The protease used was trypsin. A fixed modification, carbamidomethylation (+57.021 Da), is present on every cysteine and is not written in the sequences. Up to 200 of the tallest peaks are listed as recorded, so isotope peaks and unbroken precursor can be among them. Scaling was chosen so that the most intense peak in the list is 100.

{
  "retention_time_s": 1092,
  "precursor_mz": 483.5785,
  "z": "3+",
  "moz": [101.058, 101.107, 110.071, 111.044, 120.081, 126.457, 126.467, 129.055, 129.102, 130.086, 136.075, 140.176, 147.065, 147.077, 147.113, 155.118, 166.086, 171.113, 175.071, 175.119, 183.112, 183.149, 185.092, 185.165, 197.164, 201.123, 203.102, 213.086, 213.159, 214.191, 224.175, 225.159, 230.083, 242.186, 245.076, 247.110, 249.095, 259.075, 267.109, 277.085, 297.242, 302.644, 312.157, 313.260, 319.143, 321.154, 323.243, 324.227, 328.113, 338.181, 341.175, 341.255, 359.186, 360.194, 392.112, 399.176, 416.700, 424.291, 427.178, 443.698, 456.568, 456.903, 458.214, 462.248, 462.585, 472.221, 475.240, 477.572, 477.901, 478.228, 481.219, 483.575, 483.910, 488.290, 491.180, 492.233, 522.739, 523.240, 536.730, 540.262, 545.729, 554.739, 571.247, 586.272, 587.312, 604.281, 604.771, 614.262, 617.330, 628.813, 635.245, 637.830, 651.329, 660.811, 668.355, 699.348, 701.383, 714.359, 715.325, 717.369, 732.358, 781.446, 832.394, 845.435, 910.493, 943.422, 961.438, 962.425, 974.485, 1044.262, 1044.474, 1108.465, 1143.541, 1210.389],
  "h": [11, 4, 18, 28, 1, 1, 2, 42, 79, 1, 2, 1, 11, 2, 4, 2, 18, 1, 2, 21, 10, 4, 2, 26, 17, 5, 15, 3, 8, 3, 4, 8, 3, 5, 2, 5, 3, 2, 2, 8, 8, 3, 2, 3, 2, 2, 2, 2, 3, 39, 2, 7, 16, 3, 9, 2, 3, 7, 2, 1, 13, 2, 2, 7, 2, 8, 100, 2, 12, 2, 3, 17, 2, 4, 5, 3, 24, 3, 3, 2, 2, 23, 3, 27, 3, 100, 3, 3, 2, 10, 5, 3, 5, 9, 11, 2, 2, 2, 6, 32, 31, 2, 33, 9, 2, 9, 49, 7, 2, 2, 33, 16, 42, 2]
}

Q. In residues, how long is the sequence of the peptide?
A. 11 residues long.

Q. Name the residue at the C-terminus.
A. Residue: arginine (R).

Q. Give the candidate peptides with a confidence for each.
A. KLVM[+15.9949]EDIEHYR
Match probability: 99%

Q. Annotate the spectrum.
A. 101.107 [a1] | 110.071 [imm. H] | 136.075 [imm. Y] | 175.119 [y1] | 185.165 [internal LV-CO] | 213.159 [internal LV] | 214.191 [a2] | 224.175 [b2-H2O] | 225.159 [b2-NH3] | 242.186 [b2] | 245.076 [internal ED] | 247.110 [internal VM[+15.9949]] | 249.095 [internal EH-H2O] | 259.075 [internal M[+15.9949]E-H2O] | 267.109 [internal EH] | 277.085 [internal M[+15.9949]E] | 302.644 [y4(2+)] | 313.260 [a3] | 321.154 [y2-NH3] | 323.243 [b3-H2O] | 324.227 [b3-NH3] | 338.181 [y2] | 341.255 [b3] | 359.186 [y5(2+)] | 360.194 [internal LVM[+15.9949]] | 392.112 [internal M[+15.9949]ED] | 416.700 [y6(2+)] | 424.291 [b4-CH4SO] | 458.214 [y3-NH3] | 462.248 [p-CH4SO(3+)] | 462.585 [p-CH4SO(3+) M+1] | 472.221 [y7-H2O(2+)] | 475.240 [y3] | 477.572 [p-H2O(3+)] | 477.901 [p-NH3(3+)] | 481.219 [y7(2+)] | 483.575 [p(3+)] | 483.910 [p(3+) M+1] | 488.290 [b4] | 491.180 [internal VM[+15.9949]ED] | 522.739 [y8-CH4SO(2+)] | 523.240 [y8-CH4SO(2+) M+1] | 545.729 [y8-H2O(2+)] | 554.739 [y8(2+)] | 586.272 [y4-H2O] | 604.281 [y4] | 617.330 [b5] | 628.813 [y10-CH4SO(2+)] | 660.811 [y10(2+)] | 668.355 [b6-CH4SO] | 699.348 [y5-H2O] | 715.325 [b6-NH3] | 717.369 [y5] | 732.358 [b6] | 781.446 [b7-CH4SO] | 832.394 [y6] | 845.435 [b7] | 943.422 [y7-H2O] | 961.438 [y7] | 974.485 [b8] | 1044.474 [y8-CH4SO] | 1108.465 [y8] | 1143.541 [y9-CH4SO]

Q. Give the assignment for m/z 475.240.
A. m/z 475.240 is y3: the last 3 residues (HYR), charge 1+.

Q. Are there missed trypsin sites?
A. Missed sites: 1, after K1.